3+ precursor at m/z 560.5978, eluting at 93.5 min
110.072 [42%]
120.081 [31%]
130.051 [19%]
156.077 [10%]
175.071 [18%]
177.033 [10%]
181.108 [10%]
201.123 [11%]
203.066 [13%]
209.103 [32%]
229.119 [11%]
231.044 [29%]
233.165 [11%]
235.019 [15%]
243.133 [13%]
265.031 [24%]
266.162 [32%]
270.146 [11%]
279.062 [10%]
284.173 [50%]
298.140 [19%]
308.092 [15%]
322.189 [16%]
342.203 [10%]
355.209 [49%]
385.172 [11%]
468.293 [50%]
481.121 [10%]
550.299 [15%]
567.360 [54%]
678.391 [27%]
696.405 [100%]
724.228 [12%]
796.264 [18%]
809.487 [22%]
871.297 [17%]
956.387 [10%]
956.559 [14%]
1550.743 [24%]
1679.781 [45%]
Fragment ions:
  110.072 immonium H
  120.081 immonium F
  175.071 a2
  181.108 internal AH-28
  201.123 internal SL
  203.066 b2
  209.103 internal AH
  229.119 internal EV
  243.133 internal IE
  266.162 y2-18
  284.173 y2
  298.140 b3-18
  322.189 internal IAH
  342.203 internal IEV
  355.209 y3
  468.293 y4
  567.360 y5
  678.391 y6-18
  696.405 y6
  724.228 b4
  809.487 y7
  871.297 b5
  956.559 y8
  1679.781 parent
Peptide: DSLC[Glutathione]FIEVIAHK 0.90
Mods: glutathionylation on C4; Chemical formula: C72H114N18O24S2; Mass error: +1.2 ppm; Backbone bonds with an ion: 8 of 11; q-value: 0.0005; Measured neutral mass: 1678.772 Da; Order not fixed by the main ion series: D1-S2, L3-C4, H11-K12

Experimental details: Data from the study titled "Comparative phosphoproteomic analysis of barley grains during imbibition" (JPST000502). Experimental condition: organism: Hordeum vulgare; strain: Golden Promise; material: embryo; extract: phosphopeptide enrichment (HAMMOC, titania). The digesting enzyme was trypsin. Recorded on TripleTOF 5600.